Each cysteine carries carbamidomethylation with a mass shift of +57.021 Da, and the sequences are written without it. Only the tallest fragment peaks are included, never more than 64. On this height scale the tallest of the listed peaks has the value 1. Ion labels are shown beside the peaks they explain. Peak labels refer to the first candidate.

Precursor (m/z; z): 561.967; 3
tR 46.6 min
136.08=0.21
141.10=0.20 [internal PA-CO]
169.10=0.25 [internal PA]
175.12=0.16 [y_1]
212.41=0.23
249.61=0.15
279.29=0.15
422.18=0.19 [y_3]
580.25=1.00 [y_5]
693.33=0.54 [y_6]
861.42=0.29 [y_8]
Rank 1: IVHTTGITPALSASCR
Confidence in the match: 90%
PTMs: only the fixed ones | Monoisotopic mass: 1682.8774 Da | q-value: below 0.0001 | Measured neutral mass: 1682.879 Da

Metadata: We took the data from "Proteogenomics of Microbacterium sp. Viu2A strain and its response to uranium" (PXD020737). Source species: Microbacterium sp. Sample details: strain: Viu2A. Cleavage enzyme: trypsin. Tandem mass spectra were obtained on Q Exactive HF.